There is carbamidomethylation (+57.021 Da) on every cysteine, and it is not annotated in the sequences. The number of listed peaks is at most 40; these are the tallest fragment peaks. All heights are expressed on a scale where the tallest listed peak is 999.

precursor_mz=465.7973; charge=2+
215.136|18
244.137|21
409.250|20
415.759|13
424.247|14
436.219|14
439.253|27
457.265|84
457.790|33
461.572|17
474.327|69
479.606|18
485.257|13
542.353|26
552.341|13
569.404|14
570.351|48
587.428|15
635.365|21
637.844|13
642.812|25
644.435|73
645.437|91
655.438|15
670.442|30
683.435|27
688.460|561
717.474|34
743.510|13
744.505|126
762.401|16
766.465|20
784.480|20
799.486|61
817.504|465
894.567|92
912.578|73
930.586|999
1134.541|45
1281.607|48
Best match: LEK(+86.04)LLTK
How sure: medium
Other candidates: LEK(+86.04)ILTK (very low)
Ions assigned for the first candidate: a2 at 215.136, y6++ at 409.250, b3-H2O at 439.253, b3 at 457.265, y4 at 474.327, a4 at 542.353, b4-H2O at 552.341, b4 at 570.351, a5 at 655.438, y5-H2O at 670.442, b5 at 683.435, y5 at 688.460, b6-H2O at 766.465, b6 at 784.480, y6-H2O at 799.486, y6 at 817.504, prec at 930.586

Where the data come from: Organism: Mus musculus. Conditions of this sample: material: kidney. Protein digestion was performed with trypsin. Instrument | timsTOF Pro. Fragment m/z values are singly charged equivalents where a charge could be assigned, and as recorded otherwise.